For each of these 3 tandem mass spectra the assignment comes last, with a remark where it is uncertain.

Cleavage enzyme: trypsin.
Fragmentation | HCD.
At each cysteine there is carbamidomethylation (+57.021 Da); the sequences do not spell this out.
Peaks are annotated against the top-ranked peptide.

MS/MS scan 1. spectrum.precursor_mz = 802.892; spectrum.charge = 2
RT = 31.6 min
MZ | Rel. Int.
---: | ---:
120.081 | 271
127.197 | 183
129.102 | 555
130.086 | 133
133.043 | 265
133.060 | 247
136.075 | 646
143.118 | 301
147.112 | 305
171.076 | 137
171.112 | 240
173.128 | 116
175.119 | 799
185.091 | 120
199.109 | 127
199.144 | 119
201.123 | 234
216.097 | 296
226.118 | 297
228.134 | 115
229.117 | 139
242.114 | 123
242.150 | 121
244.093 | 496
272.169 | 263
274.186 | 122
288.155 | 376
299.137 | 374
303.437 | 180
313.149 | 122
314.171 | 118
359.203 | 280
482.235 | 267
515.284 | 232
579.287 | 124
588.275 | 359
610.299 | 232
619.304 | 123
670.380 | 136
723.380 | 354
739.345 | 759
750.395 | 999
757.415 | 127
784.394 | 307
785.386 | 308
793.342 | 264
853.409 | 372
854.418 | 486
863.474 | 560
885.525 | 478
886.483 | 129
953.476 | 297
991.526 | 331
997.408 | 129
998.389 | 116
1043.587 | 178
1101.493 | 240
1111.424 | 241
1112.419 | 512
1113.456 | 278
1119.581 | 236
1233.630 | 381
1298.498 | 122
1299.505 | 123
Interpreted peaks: 136.075 = Y immonium; 175.119 = y1; 216.097 = a2; 228.134 = internal-IGG; 244.093 = b2; 750.395 = y7; 863.474 = y8; 991.526 = y9; 1119.581 = y10; 1233.630 = y11
Proposed sequence: DQQNQQIGGQYGIR
P(correct): 75%
Also possible: DQQNQQLGGQYGIR 20%

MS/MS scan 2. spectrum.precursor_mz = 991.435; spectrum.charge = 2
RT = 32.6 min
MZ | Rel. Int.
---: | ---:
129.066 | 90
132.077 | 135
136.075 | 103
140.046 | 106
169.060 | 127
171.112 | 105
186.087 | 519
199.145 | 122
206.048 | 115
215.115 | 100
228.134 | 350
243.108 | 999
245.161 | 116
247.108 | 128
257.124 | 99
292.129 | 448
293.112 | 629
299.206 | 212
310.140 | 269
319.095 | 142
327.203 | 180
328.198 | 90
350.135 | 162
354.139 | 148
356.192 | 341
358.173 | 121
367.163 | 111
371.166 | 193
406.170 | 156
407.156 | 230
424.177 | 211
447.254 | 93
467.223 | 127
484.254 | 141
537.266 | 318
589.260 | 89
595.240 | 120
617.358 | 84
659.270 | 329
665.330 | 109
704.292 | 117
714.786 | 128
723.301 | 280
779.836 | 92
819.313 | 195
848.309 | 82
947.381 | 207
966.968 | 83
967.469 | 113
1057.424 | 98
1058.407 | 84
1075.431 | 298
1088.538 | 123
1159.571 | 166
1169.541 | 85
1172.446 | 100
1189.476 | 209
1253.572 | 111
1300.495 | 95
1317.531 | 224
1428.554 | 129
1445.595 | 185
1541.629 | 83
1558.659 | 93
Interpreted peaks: 129.066 = internal-GA; 136.075 = Y immonium; 171.112 = internal-AV; 186.087 = internal-GQ; 215.115 = internal-QN-CO; 228.134 = b3; 243.108 = internal-QN; 257.124 = internal-QQ; 292.129 = y2-H2O; 293.112 = y2-NH3; 299.206 = a4; 310.140 = y2; 327.203 = b4; 350.135 = y3-NH3; 356.192 = internal-QIGG; 367.163 = y3; 371.166 = internal-QQN; 406.170 = y4-H2O; 407.156 = y4-NH3; 424.177 = y4; 484.254 = internal-NQQI; 537.266 = y5; 589.260 = b6; 665.330 = y6; 704.292 = b7; 819.313 = b8; 947.381 = b9; 1057.424 = b10-H2O; 1058.407 = b10-NH3; 1075.431 = b10; 1172.446 = b11-NH3; 1189.476 = b11; 1300.495 = b12-NH3; 1317.531 = b12; 1428.554 = b13-NH3; 1445.595 = b13; 1541.629 = b14-NH3; 1558.659 = b14
Proposed sequence: VGAVDM[Oxidation]DDQQNQQIGGQY
P(correct): 75%
Also possible: VGAVDM[Oxidation]DDQQNQQLGGQY 20%

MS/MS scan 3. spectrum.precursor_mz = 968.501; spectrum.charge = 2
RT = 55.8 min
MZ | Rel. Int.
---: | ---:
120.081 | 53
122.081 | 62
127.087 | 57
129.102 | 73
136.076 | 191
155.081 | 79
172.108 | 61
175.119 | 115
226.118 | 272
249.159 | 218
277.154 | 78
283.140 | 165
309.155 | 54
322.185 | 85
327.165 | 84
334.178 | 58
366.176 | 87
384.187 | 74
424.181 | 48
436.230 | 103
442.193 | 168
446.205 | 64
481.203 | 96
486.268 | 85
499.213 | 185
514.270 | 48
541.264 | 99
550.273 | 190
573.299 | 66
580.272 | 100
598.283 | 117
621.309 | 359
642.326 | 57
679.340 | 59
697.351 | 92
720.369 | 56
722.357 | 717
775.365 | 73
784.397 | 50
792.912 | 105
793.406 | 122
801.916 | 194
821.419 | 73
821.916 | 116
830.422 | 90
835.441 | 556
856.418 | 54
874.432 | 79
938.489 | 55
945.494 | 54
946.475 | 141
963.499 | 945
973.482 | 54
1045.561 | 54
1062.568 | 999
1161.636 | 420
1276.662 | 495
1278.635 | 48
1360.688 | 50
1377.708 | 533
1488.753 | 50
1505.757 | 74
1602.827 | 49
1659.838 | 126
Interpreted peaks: 120.081 = F immonium; 127.087 = internal-GP-CO; 136.076 = Y immonium; 155.081 = internal-GP; 175.119 = y1; 226.118 = internal-PQ; 249.159 = a2; 277.154 = b2; 283.140 = internal-GPQ; 309.155 = internal-PQT-H2O; 322.185 = y2; 327.165 = internal-PQT; 334.178 = b3; 384.187 = internal-GPQT; 436.230 = y3; 442.193 = internal-PQTD; 446.205 = internal-YGPQ; 541.264 = internal-PQTDV; 550.273 = y4; 621.309 = y5; 642.326 = b6-H2O; 722.357 = y6; 775.365 = b7; 792.912 = y14-H2O++; 793.406 = y14-NH3++; 801.916 = y14++; 821.419 = y15-H2O++; 821.916 = y15-NH3++; 830.422 = y15++; 835.441 = y7; 856.418 = b8-H2O; 874.432 = b8; 945.494 = y8-H2O; 946.475 = y8-NH3; 963.499 = y8; 1062.568 = y9; 1161.636 = y10; 1276.662 = y11; 1360.688 = y12-NH3; 1377.708 = y12; 1488.753 = y13-NH3; 1505.757 = y13; 1602.827 = y14; 1659.838 = y15
Proposed sequence: LYGPQTDVVQLTANNFR
P(correct): 99%
Also possible: none in contention